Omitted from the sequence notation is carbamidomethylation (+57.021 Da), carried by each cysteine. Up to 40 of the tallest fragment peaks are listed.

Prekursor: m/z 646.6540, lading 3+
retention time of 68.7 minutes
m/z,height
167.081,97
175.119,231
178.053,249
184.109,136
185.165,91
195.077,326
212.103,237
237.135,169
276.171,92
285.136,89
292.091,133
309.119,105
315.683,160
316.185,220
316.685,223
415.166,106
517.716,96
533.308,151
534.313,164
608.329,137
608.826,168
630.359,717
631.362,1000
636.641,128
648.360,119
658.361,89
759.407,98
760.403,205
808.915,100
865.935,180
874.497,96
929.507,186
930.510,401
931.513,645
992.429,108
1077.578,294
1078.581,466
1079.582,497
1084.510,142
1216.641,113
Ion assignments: 175.119 (y1); 184.109 (a2); 195.077 (b2-NH3); 212.103 (b2); 309.119 (b3-NH3); 315.683 (y6++); 533.308 (y5); 630.359 (y6); 759.407 (y7); 929.507 (y9); 992.429 (b9-NH3)
Leading candidate: NPNNADVHFGLEPSASIR
Confidence: 90%
Calculated mass: 1936.9391 Da
Precursor mass error: +0.5 ppm
Cleavages seen: 6 of 17
Order taken from the database: N1-P2, N3-F9, G10-L11, S14-I17

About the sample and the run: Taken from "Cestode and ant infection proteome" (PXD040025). Taxonomy: Temnothorax nylanderi. Digest: trypsin. Setup: Q Exactive HF, HCD.